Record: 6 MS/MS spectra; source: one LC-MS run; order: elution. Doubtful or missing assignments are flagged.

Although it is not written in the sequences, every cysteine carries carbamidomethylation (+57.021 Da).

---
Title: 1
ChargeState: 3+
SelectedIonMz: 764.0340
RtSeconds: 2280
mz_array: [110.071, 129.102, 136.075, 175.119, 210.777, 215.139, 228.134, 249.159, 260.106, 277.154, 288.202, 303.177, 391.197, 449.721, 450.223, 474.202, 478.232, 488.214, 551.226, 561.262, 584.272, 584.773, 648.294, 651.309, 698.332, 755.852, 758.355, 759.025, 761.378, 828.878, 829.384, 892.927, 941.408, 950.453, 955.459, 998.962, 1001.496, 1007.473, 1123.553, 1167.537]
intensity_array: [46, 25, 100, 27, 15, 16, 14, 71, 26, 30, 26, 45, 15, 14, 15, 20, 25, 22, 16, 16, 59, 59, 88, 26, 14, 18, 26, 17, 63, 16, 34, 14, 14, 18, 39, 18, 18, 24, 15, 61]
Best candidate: YLNNKFDLN[Deamidated]PDGHLSEEQR
Match probability: 70%
Alternatives: YLNNKFDLNPDGHLSEEQR selected as M+1, probability 10%; none of these, probability 20%
Measured neutral mass: 2289.080 Da
Explained peaks for the first candidate: 110.07 immonium H, 136.08 immonium Y, 175.12 y1, 228.13 int LN, 249.16 a2, 277.15 b2, 303.18 y2, 391.20 b3, 449.72 y7^2+, 450.22 y7^2+ isotope, 478.23 y8^2+, 488.21 b4-NH3, 561.26 y4, 584.27 y10^2+, 584.77 y10^2+ isotope, 648.29 y5, 698.33 y12^2+, 758.36 parent-NH3^3+, 761.38 y6, 829.38 y14^2+, 950.45 y16^2+, 955.46 y8, 998.96 y17-NH3^2+, 1007.47 y17^2+, 1167.54 y10

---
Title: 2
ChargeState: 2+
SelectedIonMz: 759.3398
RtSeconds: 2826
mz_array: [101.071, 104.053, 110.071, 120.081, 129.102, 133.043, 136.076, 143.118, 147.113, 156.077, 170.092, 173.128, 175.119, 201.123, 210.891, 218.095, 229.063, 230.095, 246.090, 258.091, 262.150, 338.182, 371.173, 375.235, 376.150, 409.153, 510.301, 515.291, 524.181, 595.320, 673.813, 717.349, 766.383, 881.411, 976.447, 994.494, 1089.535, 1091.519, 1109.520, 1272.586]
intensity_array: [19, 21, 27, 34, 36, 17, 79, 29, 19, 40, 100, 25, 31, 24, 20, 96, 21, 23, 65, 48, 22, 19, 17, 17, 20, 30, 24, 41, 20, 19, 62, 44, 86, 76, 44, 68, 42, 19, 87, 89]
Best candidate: NMYDLDGNGYISR
Match probability: 99%
Elemental formula: C64H96N18O23S; Measured neutral mass: 1516.665 Da; Order not fixed by the main ion series: N1-M2, G7-N8, G9-Y10
Explained peaks: 104.05 immonium M, 136.08 immonium Y, 173.13 int IS-CO, 175.12 y1, 201.12 int IS, 218.10 a2, 229.06 b2-NH3, 246.09 b2, 262.15 y2, 375.24 y3, 409.15 b3, 524.18 b4, 595.32 y5, 766.38 y7, 881.41 y8, 994.49 y9, 1091.52 y10-H2O, 1109.52 y10, 1272.59 y11

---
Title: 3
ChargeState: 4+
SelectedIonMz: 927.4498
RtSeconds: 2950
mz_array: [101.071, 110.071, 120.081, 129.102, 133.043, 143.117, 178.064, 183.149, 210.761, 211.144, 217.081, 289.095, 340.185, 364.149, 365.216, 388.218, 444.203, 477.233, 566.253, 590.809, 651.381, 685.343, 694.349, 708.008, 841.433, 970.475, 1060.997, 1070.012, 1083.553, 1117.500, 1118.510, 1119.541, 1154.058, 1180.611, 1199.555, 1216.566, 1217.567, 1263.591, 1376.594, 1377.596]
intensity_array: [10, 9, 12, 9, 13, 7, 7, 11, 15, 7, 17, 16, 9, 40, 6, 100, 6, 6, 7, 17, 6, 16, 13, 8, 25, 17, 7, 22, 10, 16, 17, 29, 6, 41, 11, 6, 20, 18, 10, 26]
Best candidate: GLEEHKPVAMFITHSESSTGVCQPLEGVGALCHK selected as M+1
Match probability: 90%
Elemental formula: C159H253N45O51S3; Measured neutral mass: 3705.770 Da (M+1 peak); Order not fixed by the main ion series: G1-H5, P7-G20, G27-V28, G29-L31, C32-K34
Explained peaks: 101.07 immonium Q, 110.07 immonium H, 120.08 immonium F, 129.10 y1-H2O, 133.04 immonium C(cam), 143.12 a2, 183.15 int PL-CO, 211.14 int PL, 217.08 int SE, 289.10 int CQ, 340.19 int PLE, 444.20 y3, 477.23 y9-NH3^2+, 566.25 b5, 590.81 y11^2+, 685.34 y6, 694.35 b6, 841.43 y8, 970.48 y9, 1061.00 b20-H2O^2+, 1070.01 b20^2+, 1083.55 y10, 1118.51 y21-NH3^2+, 1119.54 b21^2+, 1180.61 y11, 1199.56 b22^2+, 1263.59 b23^2+

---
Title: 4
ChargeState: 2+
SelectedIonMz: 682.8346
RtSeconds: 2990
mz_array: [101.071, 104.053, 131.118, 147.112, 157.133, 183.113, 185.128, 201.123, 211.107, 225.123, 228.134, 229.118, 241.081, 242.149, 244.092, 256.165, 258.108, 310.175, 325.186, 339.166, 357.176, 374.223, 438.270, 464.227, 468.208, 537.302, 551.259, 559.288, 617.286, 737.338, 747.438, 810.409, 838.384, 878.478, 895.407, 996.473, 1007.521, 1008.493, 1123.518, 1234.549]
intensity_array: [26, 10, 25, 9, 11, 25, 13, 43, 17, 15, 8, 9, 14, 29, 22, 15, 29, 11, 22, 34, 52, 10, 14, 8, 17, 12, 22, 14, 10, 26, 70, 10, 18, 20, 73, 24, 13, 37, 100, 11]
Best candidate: IQDLGTWSMTGR
Match probability: 99%
Elemental formula: C58H93N17O19S; Measured neutral mass: 1363.655 Da; Order not fixed by the main ion series: I1-Q2, M9-R12
Explained peaks: 101.07 immonium Q, 104.05 immonium M, 201.12 int DL-CO, 225.12 b2-NH3, 229.12 int DL, 242.15 b2, 244.09 int QD, 339.17 b3-H2O, 357.18 b3, 464.23 y4, 551.26 y5, 617.29 y11-H2O^2+, 737.34 y6, 838.38 y7, 895.41 y8, 1008.49 y9, 1123.52 y10, 1234.55 y11-NH3

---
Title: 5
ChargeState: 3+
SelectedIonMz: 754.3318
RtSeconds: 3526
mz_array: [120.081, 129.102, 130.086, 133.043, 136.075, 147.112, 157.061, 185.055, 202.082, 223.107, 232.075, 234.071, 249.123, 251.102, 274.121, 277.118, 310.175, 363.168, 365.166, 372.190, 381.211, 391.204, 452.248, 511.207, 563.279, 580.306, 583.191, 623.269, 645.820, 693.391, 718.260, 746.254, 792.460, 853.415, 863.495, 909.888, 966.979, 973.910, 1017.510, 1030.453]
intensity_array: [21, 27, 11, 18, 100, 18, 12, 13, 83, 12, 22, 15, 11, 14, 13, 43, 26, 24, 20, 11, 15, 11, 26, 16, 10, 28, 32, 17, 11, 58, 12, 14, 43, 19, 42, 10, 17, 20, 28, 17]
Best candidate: SNIEDYDDSSSYAVLQAAYK plus a sodium ion in place of a proton (+21.982 Da), site not determined
Match probability: 90%
Measured neutral mass: 2259.974 Da
Explained peaks: 129.10 y1-H2O, 130.09 y1-NH3, 136.08 immonium Y, 147.11 y1, 185.06 b2-NH3, 202.08 b2, 223.11 int SY-CO, 251.10 int SY, 310.18 y2, 381.21 y3, 452.25 y4, 563.28 y5-NH3, 580.31 y5, 693.39 y6, 792.46 y7, 863.50 y8, 973.91 y17^2+, 1030.45 y18^2+

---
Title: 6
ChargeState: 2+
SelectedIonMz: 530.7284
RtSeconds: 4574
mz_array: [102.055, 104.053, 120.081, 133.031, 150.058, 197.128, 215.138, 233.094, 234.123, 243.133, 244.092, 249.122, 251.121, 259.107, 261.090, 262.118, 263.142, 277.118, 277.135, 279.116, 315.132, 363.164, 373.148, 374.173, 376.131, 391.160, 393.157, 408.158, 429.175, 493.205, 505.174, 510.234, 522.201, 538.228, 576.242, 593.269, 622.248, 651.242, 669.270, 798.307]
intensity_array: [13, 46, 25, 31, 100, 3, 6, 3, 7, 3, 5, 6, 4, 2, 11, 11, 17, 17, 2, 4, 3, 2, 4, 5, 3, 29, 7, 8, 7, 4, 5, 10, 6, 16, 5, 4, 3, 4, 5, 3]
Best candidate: FENFMELM
Match probability: 99%
Elemental formula: C48H69N9O14S2; Measured neutral mass: 1059.442 Da; Order not fixed by the main ion series: F1-E2
Explained peaks: 102.06 immonium E, 104.05 immonium M, 120.08 immonium F, 150.06 y1, 215.14 int EL-CO, 233.09 int ME-CO, 234.12 int NF-CO, 243.13 int EL, 244.09 int EN, 249.12 a2, 251.12 int FM-CO, 259.11 b2-H2O, 261.09 int ME, 262.12 int NF, 263.14 y2, 277.12 b2, 279.12 int FM, 363.16 a3, 373.15 b3-H2O, 374.17 y3-H2O, 391.16 b3, 393.16 int NFM, 408.16 int FME, 510.23 a4, 522.20 int ENFM, 538.23 b4, 669.27 b5, 798.31 b6

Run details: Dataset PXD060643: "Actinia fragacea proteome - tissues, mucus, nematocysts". The analysed material came from Actinia fragacea. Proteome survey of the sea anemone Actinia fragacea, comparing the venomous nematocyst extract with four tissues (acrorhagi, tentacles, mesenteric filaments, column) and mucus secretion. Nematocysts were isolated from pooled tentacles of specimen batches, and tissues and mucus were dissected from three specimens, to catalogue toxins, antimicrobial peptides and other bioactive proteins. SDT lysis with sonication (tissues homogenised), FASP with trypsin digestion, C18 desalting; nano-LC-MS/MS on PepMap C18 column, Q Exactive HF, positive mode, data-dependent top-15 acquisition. Experimental condition: extract: SDT buffer protein extract, trypsin digest. Protease: trypsin. Acquisition instrument: Q Exactive HF.